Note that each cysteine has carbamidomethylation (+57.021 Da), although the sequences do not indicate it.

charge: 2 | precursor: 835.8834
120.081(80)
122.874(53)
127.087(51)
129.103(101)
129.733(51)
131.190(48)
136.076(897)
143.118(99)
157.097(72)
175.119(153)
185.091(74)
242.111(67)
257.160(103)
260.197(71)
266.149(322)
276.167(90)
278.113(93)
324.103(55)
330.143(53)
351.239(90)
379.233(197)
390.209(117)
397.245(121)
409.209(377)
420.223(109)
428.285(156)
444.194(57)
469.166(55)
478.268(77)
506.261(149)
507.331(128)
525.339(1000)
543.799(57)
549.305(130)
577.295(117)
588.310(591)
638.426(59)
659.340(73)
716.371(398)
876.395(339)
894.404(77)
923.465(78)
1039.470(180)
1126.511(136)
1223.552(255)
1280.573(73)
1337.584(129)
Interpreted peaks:
175.119 y1 +R
390.209 y3 +SQ
588.310 y5 +PT
659.340 y6 +A
716.371 y7 +G
876.395 y8 +C
1039.470 y9 +Y
1126.511 y10 +S
1223.552 y11 +P
1280.573 y12 +G
1337.584 y13 +G
143.118 a2
157.097 int(PS-CO)
185.091 int(PS)
278.113 int(YGG)
324.103 int(YC)
136.076 immonium Y
Best candidate: GLYGGPSYCGAPTSQR, 99%
Theoretical neutral mass: 1669.7519 Da
Precursor mass error: +0.2 ppm
Intensity explained: 48%
Backbone bonds with an ion: 11 of 15
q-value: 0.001
Neutral mass: 1669.752 Da

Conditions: Protease for the digest: trypsin. Which instrument? Q Exactive HF.